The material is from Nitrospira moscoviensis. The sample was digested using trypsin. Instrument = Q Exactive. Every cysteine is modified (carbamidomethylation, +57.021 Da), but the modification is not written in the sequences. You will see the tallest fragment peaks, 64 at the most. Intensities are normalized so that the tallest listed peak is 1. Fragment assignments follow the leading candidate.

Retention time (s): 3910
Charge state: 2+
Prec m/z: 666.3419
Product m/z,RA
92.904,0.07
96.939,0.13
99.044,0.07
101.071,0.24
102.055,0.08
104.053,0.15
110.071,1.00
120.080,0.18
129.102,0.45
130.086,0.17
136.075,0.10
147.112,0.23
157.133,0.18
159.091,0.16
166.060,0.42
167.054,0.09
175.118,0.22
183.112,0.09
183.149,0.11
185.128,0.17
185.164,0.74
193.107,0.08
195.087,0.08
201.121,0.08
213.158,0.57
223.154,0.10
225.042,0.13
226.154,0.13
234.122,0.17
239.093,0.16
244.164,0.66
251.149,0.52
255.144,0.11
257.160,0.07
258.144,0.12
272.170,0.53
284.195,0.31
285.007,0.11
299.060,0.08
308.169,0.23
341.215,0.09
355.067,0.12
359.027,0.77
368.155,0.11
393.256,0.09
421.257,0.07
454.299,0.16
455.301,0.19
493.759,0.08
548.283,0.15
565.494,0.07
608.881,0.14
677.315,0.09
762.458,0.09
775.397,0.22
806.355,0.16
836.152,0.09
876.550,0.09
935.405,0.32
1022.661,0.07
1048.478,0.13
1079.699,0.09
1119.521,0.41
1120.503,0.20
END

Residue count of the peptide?
A total of 11 residues.

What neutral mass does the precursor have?
Result 1330.669 Da; calc: (m/z − 1.00728) × 2.

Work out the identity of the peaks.
175.118 -> y1, 272.170 -> y2, 548.283 -> y4, 677.315 -> y5, 806.355 -> y6, 935.405 -> y7, 1048.478 -> y8, 1119.521 -> y9, 213.158 -> b2, 284.195 -> b3, 255.144 -> y2-NH3, 185.164 -> a2, 102.055 -> immonium E, 120.080 -> immonium F

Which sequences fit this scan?
1) VIAIEEEFEPR: 0.99

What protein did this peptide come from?
Phosphatidylserine decarboxylase proenzyme (psd, A0A0K2G8J0), residues 73 to 83.